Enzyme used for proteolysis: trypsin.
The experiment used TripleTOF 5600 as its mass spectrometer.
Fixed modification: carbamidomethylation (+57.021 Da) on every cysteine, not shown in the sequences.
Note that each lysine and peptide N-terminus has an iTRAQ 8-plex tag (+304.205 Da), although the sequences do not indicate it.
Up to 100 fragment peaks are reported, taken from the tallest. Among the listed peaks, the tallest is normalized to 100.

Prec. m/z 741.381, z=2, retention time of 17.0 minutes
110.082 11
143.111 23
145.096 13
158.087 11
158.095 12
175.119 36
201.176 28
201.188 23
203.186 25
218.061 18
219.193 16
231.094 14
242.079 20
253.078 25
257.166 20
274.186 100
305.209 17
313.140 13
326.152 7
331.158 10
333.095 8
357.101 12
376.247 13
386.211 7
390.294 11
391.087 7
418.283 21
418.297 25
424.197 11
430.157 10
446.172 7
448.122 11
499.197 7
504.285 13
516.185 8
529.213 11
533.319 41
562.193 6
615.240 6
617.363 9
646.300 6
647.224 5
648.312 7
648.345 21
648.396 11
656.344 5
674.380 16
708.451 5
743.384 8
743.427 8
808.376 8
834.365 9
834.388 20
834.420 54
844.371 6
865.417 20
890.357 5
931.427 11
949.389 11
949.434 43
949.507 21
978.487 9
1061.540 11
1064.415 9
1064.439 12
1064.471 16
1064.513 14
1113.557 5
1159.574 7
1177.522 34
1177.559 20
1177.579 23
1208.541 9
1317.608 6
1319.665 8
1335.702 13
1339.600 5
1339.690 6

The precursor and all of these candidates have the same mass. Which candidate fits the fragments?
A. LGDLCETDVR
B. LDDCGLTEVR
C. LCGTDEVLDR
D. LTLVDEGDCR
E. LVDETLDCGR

B, peptide LDDCGLTEVR. The counts of b and y ions that match are 4 for A, 14 for B, 3 for C, 3 for D and 3 for E.

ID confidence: 99%
Fragment annotation: 175.119 (y1), 274.186 (y2), 504.285 (y4), 617.363 (y5), 674.380 (y6), 834.420 (y7), 949.434 (y8), 1064.471 (y9), 418.297 (b1), 533.319 (b2), 648.345 (b3), 808.376 (b4), 865.417 (b5), 978.487 (b6), 158.095 (y1-NH3), 257.166 (y2-NH3), 386.211 (y3-NH3), 931.427 (y8-H2O), 1061.540 (b7-H2O), 390.294 (a1), 218.061 (internal-CG), 446.172 (internal-DCGL)